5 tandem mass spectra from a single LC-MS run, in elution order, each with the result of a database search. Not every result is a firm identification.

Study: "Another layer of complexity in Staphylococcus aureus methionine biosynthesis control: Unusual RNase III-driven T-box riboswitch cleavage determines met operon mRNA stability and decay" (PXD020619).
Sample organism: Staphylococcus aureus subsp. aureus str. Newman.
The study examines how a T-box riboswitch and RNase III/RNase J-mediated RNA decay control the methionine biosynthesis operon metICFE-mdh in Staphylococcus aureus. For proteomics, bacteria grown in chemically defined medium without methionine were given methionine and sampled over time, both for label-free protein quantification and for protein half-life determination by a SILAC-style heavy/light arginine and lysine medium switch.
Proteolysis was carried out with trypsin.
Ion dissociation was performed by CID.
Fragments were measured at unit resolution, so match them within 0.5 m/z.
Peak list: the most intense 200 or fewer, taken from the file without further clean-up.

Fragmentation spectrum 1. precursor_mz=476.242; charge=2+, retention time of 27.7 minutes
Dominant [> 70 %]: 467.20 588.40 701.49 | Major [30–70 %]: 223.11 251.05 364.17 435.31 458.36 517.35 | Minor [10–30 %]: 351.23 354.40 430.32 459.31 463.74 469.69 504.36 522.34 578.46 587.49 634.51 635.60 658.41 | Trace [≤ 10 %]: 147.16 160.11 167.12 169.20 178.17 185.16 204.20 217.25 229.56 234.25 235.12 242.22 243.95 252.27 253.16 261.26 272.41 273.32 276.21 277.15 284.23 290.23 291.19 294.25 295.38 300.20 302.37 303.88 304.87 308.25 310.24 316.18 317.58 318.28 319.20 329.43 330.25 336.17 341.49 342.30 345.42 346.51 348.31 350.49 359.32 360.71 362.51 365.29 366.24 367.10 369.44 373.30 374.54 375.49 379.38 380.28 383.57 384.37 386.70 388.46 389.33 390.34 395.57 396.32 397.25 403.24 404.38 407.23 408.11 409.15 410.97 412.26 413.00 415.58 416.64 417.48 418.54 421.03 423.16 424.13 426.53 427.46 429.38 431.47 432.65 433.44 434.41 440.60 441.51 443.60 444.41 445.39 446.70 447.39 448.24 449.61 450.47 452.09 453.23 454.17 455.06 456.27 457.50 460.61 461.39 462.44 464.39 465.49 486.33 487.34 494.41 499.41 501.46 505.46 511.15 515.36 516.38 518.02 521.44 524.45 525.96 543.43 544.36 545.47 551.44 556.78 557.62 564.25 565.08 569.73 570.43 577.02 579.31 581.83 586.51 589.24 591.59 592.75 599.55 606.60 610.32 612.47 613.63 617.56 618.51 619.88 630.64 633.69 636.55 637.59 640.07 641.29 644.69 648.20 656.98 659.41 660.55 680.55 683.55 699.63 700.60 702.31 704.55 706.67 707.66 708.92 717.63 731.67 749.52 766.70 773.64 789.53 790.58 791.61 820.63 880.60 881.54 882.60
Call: SYLASGTSR(+10.01)
Match probability: 99%
Bond coverage: 6 of 8
Interpreted peaks:
y(2) 272.41
y(3) 373.30
y(4) 430.32
y(5) 517.35
y(6) 588.40
y(7) 701.49
y(7) 2+ 351.23
b(2) 251.05
b(3) 364.17
b(4) 435.31
b(5) 522.34
y(7)-H2O 683.55
y(7)-H2O 2+ 342.30
b(5)-H2O 504.36
a(2) 223.11
parent-H2O 2+ 467.20
b(3) isotope 365.29
y(4) isotope 431.47
b(5)-H2O isotope 505.46
y(6) isotope 589.24
y(7) isotope 702.31

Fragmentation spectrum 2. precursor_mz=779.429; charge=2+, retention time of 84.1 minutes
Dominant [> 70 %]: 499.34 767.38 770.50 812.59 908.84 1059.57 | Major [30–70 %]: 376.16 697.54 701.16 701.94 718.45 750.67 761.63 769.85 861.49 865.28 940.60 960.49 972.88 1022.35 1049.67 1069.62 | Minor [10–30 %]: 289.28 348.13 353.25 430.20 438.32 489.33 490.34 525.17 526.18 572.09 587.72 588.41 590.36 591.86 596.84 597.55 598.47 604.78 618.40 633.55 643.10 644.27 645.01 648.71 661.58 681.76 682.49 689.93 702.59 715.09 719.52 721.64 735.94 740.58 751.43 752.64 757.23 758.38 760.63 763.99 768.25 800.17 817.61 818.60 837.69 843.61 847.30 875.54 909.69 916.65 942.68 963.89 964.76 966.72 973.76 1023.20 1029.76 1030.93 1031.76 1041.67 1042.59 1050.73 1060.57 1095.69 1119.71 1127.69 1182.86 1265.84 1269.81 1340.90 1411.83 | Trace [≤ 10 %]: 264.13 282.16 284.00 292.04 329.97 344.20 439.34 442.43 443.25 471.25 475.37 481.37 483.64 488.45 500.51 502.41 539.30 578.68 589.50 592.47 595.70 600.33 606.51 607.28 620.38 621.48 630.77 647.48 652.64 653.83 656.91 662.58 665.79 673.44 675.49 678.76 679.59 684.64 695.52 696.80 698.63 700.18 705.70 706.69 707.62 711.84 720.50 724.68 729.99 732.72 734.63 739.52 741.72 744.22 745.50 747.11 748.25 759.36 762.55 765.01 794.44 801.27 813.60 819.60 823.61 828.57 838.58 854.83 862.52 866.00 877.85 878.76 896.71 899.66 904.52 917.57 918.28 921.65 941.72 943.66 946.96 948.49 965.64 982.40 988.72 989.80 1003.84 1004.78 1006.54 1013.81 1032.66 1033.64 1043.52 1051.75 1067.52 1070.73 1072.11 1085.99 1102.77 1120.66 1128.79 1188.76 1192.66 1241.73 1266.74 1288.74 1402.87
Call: (+26.02)-EGYLEKDVVPIAAK
Match probability: 85%
Also possible: none of these [15%]
Bond coverage: 11 of 13
Species: Staphylococcus aureus
Interpreted peaks:
y(3) 289.28
y(5) 499.34
y(6) 598.47
y(7) 697.54
y(8) 812.59
y(9) 940.60
y(10) 1069.62
y(11) 1182.86
y(12) 2+ 673.44
y(13) 1402.87
b(3) 376.16
b(4) 489.33
b(5) 618.40
b(7) 861.49
b(8) 960.49
b(9) 1059.57
b(13) 1411.83
y(5)-H2O 481.37
y(8)-H2O 794.44
b(4)-H2O 471.25
b(5)-H2O 600.33
a(3) 348.13
a(11) 1241.73
parent-H2O 2+ 770.50
y(5) isotope 500.51
y(7) isotope 698.63
y(8) isotope 813.60
b(7) isotope 862.52
y(9) isotope 941.72
b(9) isotope 1060.57
y(10) isotope 1070.73

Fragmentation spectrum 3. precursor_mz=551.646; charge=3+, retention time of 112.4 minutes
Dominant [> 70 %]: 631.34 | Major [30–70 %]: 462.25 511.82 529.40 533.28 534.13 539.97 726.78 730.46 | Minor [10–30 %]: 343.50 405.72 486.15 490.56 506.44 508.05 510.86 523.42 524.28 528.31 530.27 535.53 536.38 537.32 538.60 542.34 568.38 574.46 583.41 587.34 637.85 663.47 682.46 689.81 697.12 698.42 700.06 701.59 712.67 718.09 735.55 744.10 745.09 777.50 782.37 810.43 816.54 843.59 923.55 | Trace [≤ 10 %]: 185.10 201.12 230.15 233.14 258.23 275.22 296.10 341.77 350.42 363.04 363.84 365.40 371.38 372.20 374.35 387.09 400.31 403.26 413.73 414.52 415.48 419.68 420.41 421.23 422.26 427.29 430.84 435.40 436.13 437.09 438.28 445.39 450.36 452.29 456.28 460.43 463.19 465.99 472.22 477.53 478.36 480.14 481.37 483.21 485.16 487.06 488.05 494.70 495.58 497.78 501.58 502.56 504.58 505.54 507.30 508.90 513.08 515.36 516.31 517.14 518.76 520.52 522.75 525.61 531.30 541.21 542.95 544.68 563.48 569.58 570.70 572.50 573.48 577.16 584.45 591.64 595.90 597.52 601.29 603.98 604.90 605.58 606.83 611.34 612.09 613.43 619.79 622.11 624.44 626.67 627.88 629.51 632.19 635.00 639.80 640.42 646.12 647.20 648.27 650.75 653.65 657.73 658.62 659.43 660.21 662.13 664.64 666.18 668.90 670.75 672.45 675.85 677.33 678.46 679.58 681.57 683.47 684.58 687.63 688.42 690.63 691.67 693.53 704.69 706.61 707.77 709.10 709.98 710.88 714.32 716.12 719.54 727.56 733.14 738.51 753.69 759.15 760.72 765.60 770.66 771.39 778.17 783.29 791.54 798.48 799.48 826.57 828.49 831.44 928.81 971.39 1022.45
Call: (+57.02)-TVEVPVQLVGEAVGAK
Match probability: 60%
Also possible: none of these [40%]
Interpreted peaks:
y(3) 275.22
y(6) 574.46
y(7) 631.34
y(8) 730.46
y(9) 843.59
y(14) 2+ 698.42
b(5) 583.41
b(6) 682.46
b(7) 810.43
b(8) 923.55
b(8) 2+ 462.25
b(9) 2+ 511.82
b(12) 2+ 640.42
b(15)-H2O 2+ 745.09
y(10) 2+ or b(4) 486.15
y(7) isotope 632.19
b(6) isotope 683.47

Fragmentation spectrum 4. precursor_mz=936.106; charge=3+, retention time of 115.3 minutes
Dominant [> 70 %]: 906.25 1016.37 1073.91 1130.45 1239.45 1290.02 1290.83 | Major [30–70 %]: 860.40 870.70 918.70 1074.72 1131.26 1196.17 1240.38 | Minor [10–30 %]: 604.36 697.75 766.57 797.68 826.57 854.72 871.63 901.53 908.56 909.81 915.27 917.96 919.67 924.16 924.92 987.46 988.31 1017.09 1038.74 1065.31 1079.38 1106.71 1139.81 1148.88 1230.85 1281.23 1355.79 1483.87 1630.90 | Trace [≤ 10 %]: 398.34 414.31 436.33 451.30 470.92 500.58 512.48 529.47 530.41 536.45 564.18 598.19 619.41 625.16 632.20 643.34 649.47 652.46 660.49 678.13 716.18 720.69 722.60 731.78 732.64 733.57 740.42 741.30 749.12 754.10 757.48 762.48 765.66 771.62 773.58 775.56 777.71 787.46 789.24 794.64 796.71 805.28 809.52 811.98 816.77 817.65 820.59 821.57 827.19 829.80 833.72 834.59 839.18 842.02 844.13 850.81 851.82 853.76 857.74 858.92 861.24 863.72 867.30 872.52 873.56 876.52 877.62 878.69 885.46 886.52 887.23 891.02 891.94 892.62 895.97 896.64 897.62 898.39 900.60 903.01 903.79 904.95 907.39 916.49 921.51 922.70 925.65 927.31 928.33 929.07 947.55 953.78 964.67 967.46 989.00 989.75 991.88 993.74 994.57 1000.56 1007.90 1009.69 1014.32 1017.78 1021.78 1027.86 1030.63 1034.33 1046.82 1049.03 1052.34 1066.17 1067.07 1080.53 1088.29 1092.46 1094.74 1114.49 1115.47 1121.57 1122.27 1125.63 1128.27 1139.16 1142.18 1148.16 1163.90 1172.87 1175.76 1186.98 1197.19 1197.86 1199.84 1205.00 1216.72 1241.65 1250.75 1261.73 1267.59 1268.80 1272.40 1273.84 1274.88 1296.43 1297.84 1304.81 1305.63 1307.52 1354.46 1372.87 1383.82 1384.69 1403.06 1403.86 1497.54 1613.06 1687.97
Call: NLTSMLDGYAMQC(+57.02)GHHLN(+0.98)INVFNR
Match probability: 60%
Also possible: NLTSMLDGYAMQC(+57.02)GHHLNIN(+0.98)VFNR [10%]; NLTSMLDGYAMQ(+0.98)C(+57.02)GHHLNINVFNR [10%]; none of these [20%]
Interpreted peaks, assuming the first:
y(6) 762.48
y(14) 2+ 870.70
y(15) 2+ 906.25
y(16) 2+ 988.31
y(17) 2+ 1016.37
y(18) 2+ 1073.91
y(19) 2+ 1130.45
y(20) 2+ 1196.17
y(21) 2+ 1239.45
y(22) 2+ 1290.02
b(6) 660.49
b(19) 2+ 1079.38
y(22)-H2O 2+ 1281.23
y(22) 3+ or y(7)-NH3 860.40

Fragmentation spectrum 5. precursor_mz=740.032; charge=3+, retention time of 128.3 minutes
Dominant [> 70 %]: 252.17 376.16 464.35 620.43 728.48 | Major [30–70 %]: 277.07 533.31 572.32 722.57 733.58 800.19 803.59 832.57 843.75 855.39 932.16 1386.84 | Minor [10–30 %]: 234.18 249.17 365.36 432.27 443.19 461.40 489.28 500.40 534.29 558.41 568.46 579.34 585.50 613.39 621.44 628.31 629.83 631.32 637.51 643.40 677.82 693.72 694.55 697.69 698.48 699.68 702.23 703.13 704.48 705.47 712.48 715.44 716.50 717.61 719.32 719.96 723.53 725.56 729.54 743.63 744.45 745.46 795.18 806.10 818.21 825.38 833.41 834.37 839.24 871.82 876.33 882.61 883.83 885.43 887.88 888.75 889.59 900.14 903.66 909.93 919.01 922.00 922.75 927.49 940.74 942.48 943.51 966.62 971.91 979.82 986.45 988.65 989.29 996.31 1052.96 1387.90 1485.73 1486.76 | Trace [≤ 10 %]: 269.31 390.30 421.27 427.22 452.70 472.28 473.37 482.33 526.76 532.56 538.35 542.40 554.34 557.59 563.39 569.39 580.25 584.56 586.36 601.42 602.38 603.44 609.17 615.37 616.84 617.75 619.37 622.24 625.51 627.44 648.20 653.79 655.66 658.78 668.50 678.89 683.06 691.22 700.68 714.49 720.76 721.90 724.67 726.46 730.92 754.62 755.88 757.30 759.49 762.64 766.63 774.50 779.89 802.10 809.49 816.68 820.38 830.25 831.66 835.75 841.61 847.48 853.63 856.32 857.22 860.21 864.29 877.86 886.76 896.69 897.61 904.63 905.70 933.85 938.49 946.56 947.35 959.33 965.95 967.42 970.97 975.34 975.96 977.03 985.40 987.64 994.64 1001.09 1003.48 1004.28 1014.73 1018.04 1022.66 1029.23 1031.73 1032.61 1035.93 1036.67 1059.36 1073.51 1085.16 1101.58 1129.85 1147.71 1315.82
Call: LELWAMPTEDEAVISTYNK(+8.01)
Match probability: 99%
Bond coverage: 14 of 18
Species: Staphylococcus aureus
Interpreted peaks:
y(2) 269.31
y(3) 432.27
y(4) 533.31
y(5) 620.43
y(6) 733.58
y(7) 832.57
y(8) 903.66
y(10) 1147.71
y(14) 2+ 803.59
y(15) 2+ 839.24
y(16) 2+ 932.16
y(17) 2+ 988.65
b(4) 542.40
b(5) 613.39
b(6) 744.45
b(8) 942.48
b(12) 1386.84
b(13) 1485.73
b(13) 2+ 743.63
b(14) 2+ 800.19
b(15) 2+ 843.75
y(5)-H2O 602.38
y(6)-H2O 715.44
y(6)-NH3 or a(6) 716.50
y(9) or b(18) 2+ 1032.61
y(4) isotope 534.29
y(5) isotope 621.44
b(6) isotope 745.46
y(7) isotope 833.41
y(8) isotope 904.63
b(12) isotope 1387.90
b(13) isotope 1486.76